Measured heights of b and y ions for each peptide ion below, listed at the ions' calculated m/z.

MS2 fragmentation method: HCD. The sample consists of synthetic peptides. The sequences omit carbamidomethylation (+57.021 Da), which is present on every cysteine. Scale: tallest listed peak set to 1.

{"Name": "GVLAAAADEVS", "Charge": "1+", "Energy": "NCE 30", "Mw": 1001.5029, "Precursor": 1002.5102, "peak_list": [[270.18,0.65,"b3"],[341.22,0.63,"b4"],[412.26,1.00,"b5"],[483.29,0.95,"b6"],[554.33,0.33,"b7"],[669.36,0.20,"b8"],[798.40,0.24,"b9"]]}

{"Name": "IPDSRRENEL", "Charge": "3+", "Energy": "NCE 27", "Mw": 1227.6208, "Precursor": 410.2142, "peak_list": [[452.24,0.20,"y7++"],[509.75,0.07,"y8++"],[549.27,0.02,"b9++"],[558.28,1.00,"y9++"]]}

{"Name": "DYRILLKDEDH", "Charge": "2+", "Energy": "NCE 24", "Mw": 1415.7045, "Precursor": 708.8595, "peak_list": [[156.08,0.41,"y1"],[271.10,0.09,"y2"],[400.15,0.08,"y3"],[435.20,0.02,"b3"],[515.17,0.07,"y4"],[569.81,0.02,"y9++"],[573.81,0.02,"b9++"],[631.32,0.18,"b10++"],[643.27,0.05,"y5"],[651.35,1.00,"y10++"],[661.37,0.03,"b5"],[756.35,0.02,"y6"],[774.45,0.06,"b6"],[869.44,0.01,"y7"],[902.55,0.08,"b7"],[982.52,0.01,"y8"],[1017.57,0.09,"b8"],[1146.62,0.07,"b9"],[1261.64,0.22,"b10"]]}

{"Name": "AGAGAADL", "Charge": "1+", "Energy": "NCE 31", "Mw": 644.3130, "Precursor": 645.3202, "peak_list": [[129.07,0.03,"b2"],[132.10,0.02,"y1"],[200.10,0.13,"b3"],[247.13,0.12,"y2"],[257.12,0.31,"b4"],[318.17,0.07,"y3"],[328.16,1.00,"b5"],[389.20,0.07,"y4"],[399.20,0.73,"b6"],[446.22,0.14,"y5"],[514.23,0.58,"b7"],[517.26,0.11,"y6"],[574.28,0.05,"y7"]]}